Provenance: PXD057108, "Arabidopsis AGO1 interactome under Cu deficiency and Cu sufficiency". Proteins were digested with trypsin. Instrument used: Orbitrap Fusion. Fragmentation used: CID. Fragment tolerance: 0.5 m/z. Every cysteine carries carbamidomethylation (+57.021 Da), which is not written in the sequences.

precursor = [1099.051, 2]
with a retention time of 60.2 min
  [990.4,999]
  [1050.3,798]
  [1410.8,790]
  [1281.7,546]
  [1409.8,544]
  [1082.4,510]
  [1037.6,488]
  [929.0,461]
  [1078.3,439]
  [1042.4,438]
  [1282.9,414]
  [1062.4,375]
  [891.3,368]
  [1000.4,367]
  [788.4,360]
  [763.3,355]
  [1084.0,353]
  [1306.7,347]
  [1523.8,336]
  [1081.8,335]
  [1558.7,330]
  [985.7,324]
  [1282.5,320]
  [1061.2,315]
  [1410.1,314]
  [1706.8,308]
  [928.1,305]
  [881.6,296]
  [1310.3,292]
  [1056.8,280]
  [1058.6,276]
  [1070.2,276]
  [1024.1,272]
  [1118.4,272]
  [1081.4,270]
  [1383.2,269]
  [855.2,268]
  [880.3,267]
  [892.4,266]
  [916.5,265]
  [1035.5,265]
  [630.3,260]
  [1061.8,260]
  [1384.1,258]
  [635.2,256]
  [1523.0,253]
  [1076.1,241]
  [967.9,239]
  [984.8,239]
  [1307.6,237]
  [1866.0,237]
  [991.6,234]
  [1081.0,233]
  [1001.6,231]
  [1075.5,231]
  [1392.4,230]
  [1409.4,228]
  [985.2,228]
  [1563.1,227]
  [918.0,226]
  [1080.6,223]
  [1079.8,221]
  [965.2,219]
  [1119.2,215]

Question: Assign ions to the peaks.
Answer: 635.2 y6, 763.3 y7 +Q, 891.3 y8 +Q, 990.4 y9 +V, 1118.4 y10 +Q, 1281.7 y11 +Y, 1409.8 y12 +Q, 1523.0 y13 +I, 1706.8 y15 +AL, 918.0 y16++ +Q, 788.4 b8, 916.5 b9 +Q, 1079.8 b10 +Y, 1306.7 b12 +QV, 892.4 y8 isotope, 1119.2 y10 isotope, 1307.6 b12 isotope

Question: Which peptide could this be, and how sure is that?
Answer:
1. SAGFQALIQYQVQQCAASAR (99%)

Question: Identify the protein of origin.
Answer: Polypyrimidine tract-binding protein homolog 3 (At1g43190, Q6ICX4), residues 136 to 155 (not unique: other genes encoding it, 4).